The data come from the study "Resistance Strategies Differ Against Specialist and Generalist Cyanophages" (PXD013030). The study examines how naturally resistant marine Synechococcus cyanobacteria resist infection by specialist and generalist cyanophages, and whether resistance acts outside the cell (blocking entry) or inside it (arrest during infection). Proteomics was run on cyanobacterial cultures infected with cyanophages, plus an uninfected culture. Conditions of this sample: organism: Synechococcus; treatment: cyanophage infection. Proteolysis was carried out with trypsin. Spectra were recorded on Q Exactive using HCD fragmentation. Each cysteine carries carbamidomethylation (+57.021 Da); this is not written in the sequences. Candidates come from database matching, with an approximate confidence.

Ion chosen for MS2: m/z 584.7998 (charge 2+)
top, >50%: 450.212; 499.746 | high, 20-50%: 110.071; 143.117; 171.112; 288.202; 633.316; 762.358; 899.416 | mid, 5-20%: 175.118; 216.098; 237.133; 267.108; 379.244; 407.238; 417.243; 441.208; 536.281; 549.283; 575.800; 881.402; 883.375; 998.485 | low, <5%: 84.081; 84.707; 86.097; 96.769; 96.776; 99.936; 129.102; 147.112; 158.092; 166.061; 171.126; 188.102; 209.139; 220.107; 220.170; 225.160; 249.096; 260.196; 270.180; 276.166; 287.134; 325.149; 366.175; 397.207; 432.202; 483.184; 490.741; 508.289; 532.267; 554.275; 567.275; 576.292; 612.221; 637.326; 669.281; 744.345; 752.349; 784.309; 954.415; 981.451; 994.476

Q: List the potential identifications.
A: AVVHETDELR, 99%

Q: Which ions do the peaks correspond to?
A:
- 86.10: imm L/I
- 110.07: imm H
- 143.12: a2
- 158.09: y1-NH3
- 171.11: b2
- 175.12: y1
- 209.14: int. VH-CO
- 237.13: int. VH
- 249.10: int. HE-H2O
- 267.11: int. HE
- 270.18: b3
- 288.20: y2
- 366.18: int. VHE
- 379.24: a4
- 407.24: b4
- 417.24: y3
- 450.21: y7^2
- 483.18: int. HETD
- 490.74: y8-H2O^2
- 499.75: y8^2
- 532.27: y4
- 536.28: b5
- 549.28: y9^2
- 633.32: y5
- 637.33: b6
- 744.35: y6-H2O
- 752.35: b7
- 762.36: y6
- 881.40: b8
- 899.42: y7
- 981.45: y8-NH3
- 994.48: b9
- 998.49: y8